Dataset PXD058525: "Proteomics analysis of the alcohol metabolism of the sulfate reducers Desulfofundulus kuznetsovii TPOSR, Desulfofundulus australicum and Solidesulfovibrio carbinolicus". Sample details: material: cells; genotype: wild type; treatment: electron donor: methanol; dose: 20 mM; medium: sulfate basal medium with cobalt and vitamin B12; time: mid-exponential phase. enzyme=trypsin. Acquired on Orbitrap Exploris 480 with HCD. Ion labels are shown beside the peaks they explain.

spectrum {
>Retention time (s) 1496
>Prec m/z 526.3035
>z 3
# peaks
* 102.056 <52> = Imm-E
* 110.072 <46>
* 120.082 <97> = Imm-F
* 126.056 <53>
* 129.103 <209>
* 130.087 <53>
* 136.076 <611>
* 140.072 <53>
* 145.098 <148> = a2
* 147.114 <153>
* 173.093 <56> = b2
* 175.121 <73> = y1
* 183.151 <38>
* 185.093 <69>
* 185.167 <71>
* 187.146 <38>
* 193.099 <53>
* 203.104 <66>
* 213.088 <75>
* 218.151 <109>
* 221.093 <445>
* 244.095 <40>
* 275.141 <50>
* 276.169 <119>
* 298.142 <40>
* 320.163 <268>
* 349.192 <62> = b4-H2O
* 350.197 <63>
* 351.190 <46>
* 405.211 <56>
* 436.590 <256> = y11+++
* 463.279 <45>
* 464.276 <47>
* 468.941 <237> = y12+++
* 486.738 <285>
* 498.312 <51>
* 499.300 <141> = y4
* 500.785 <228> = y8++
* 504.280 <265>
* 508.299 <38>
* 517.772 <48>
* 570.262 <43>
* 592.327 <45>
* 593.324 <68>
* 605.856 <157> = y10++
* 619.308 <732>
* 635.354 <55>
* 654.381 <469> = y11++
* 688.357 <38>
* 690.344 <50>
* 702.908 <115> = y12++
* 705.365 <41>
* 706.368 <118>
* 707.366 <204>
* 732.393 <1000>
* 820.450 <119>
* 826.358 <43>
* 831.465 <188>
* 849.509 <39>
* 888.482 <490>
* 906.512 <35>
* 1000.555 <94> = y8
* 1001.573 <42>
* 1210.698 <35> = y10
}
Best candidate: TAPPPLPFEKPQVR, 90%
Modifications: none
Formula: C74H117N19O19
Backbone bonds with an ion: 6 of 13
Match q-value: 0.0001
Residues whose order the peaks leave open: T1-A2, P5-L6, P7-K10, P11-V13
Another precursor seems to contribute: YGVLDVETR/2 at m/z 526.28, with b2 221.093, y2 276.169, b3 320.163, y3 405.211, y4 504.280, y5 619.308, y6 732.393, y7 831.465, y8 888.482